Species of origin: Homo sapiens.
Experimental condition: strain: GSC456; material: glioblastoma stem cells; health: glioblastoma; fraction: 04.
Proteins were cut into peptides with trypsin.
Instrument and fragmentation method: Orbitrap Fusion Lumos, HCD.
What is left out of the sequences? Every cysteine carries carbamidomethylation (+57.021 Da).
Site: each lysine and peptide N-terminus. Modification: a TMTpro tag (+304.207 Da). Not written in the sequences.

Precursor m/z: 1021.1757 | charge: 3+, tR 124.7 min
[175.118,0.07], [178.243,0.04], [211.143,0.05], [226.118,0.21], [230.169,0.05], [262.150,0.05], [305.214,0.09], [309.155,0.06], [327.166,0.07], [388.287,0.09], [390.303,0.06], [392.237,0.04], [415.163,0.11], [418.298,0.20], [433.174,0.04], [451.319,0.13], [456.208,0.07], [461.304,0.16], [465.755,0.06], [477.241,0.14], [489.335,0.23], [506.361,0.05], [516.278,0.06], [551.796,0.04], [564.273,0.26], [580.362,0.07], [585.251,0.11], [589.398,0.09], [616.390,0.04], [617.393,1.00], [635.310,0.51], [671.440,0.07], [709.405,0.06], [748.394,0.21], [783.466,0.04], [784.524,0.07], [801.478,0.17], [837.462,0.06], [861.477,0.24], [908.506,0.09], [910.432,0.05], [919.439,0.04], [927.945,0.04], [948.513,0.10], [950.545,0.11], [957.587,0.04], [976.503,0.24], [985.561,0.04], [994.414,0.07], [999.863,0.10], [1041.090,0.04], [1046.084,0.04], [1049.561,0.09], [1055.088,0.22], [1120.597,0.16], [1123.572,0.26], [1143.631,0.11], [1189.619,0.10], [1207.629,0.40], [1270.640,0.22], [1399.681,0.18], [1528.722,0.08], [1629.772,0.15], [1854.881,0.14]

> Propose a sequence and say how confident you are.
1. IAQPSM[Oxidation]TASPQTEEFFDLIASSQSR (confidence 99%)

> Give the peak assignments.
175.118 = y1 | 262.150 = y2 | 477.241 = y4 | 564.273 = y5 | 635.310 = y6 | 748.394 = y7 | 861.477 = y8 | 976.503 = y9 | 1123.572 = y10 | 1270.640 = y11 | 1399.681 = y12 | 1528.722 = y13 | 1629.772 = y14 | 1854.881 = y16 | 927.945 = y16^2 | 418.298 = b1 | 489.335 = b2 | 617.393 = b3 | 801.478 = b5 | 948.513 = b6 | 1049.561 = b7 | 1120.597 = b8 | 1207.629 = b9 | 309.155 = y6-18^2 | 919.439 = y16-17^2 | 783.466 = b5-18 | 985.561 = b7-64 | 1143.631 = b9-64 | 1189.619 = b9-18 | 390.303 = a1 | 589.398 = a3 | 226.118 = int. QP | 327.166 = int. PQT | 433.174 = int. PSM[Oxidation]T | 456.208 = int. PQTE | 585.251 = int. PQTEE | 305.214 = tag ion
Further peaks fit a co-eluting peptide: GVPIIFADELDDSKPPPSSSM[Oxidation]PLILQEEK (4+, m/z 1021.06): 451.319 = y1 | 461.304 = b2 | 580.362 = y2 | 671.440 = b4 | 709.405 = y3 | 784.524 = b5 | 837.462 = y4 | 950.545 = y5